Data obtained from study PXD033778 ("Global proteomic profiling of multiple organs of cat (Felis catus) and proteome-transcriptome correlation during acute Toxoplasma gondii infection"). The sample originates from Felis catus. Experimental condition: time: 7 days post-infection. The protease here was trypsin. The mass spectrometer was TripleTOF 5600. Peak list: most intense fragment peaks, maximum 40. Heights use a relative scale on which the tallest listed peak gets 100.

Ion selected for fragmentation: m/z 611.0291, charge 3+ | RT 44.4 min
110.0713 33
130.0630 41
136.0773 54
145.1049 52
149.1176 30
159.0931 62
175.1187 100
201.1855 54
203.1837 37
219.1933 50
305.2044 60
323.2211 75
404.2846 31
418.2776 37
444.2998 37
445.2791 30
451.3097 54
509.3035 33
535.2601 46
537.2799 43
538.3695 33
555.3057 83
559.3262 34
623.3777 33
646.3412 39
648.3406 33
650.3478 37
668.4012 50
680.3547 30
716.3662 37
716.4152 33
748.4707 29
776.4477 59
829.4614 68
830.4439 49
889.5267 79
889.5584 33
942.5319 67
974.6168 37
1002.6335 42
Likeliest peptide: (itraq8)-RDSLLIIQWNIR
Confidence in the match: probable
Next best: none found
Precursor error: -7.0 ppm
Backbone bonds with an ion: 4 of 11
Neutral mass: 1830.065 Da
Order taken from the database: R1-L4, I7-I11
Fragment assignments: 159.0931 [imm W] | 175.1187 [y1] | 445.2791 [b5(2+)] | 646.3412 [b3-NH3] | 776.4477 [b4] | 829.4614 [y6] | 889.5267 [b5] | 1002.6335 [b6]